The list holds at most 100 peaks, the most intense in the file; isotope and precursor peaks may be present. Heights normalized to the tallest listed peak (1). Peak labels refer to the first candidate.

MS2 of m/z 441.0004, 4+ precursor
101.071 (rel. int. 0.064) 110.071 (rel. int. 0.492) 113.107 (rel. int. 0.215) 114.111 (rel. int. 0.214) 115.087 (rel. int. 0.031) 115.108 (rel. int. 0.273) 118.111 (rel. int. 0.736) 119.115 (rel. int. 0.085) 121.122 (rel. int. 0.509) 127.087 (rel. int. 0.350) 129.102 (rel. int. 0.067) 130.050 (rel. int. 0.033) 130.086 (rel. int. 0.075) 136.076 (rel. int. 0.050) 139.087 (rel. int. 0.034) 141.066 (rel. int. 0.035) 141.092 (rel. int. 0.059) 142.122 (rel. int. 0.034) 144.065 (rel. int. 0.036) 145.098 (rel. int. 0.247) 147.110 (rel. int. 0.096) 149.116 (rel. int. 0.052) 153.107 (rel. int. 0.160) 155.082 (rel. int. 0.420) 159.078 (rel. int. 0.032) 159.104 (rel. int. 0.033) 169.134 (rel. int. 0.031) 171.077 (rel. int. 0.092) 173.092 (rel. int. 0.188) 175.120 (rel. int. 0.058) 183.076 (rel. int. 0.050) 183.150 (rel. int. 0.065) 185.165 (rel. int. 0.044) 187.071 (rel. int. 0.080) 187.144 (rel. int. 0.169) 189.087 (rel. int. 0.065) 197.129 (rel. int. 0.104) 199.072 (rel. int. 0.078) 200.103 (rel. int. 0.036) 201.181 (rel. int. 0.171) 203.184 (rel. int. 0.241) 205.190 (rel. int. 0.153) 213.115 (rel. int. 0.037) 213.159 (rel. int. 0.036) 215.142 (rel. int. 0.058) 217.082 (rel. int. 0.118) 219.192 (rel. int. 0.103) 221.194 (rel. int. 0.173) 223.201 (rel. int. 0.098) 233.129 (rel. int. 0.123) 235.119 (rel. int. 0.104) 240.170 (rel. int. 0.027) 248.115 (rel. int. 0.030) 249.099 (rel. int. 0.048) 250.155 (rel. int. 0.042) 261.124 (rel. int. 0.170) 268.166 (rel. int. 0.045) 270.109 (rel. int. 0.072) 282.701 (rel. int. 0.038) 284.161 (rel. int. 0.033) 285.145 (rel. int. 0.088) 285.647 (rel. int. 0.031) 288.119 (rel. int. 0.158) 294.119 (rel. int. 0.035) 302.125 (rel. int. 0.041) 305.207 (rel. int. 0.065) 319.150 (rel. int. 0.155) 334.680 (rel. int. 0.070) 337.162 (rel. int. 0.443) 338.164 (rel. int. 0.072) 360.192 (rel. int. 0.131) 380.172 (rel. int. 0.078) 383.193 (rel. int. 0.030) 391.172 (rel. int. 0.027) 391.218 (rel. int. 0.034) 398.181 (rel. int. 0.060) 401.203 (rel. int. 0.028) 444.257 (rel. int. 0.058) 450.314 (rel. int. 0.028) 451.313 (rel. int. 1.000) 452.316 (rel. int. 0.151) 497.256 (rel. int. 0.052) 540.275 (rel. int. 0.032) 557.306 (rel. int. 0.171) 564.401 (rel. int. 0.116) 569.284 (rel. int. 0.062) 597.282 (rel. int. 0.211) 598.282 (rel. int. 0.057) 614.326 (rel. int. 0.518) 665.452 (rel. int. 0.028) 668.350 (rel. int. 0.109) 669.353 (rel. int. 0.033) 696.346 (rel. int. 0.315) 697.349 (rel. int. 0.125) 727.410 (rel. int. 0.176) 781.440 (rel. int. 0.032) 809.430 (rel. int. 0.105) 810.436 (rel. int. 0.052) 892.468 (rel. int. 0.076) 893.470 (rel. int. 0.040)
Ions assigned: 451.313 is y1 +K(+304.21), 564.401 is y2 +L, 282.701 is y2^2, 665.452 is y3 +T, 781.440 is y11^2, 200.103 is b2 +AQ, 337.162 is b3 +H, 597.282 is b5 +PY, 696.346 is b6 +V, 809.430 is b7 +L, 183.076 is b2-NH3, 319.150 is b3-H2O, 892.468 is b8-H2O, 569.284 is a5, 668.350 is a6, 270.109 is int TAD-H2O, 288.119 is int TAD, 360.192 is int PYV, 398.181 is int HPY, 401.203 is int LTAD, 101.071 is imm Q, 110.071 is imm H, 136.076 is imm Y, 113.107 is reporter, 114.111 is reporter, 115.108 is reporter, 118.111 is reporter, 119.115 is reporter, 121.122 is reporter, 338.164 is b3 13C, 452.316 is y1 13C, 598.282 is b5 13C, 669.353 is a6 13C, 697.349 is b6 13C, 810.436 is b7 13C, 893.470 is b8-H2O 13C
Shortlist:
#1 AQHPYVLTADTLK(+304.21) - 99%
Formula: C73[13C]7H129N20[15N]O23; Monoisotopic mass: 1759.9775 Da; Neutral mass: 1759.972 Da; Order taken from the database: A1-Q2, P4-Y5, T8-D10

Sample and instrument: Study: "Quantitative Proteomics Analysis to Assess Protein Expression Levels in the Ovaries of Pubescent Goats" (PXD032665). The sample analysed here came from Capra hircus. Conditions of this sample: strain: Anhui white goat; material: ovary; itraq mix: prepubertal and pubertal ovaries. The proteins underwent trypsin digestion. The mass spectrometer used for acquisition was Q Exactive HF.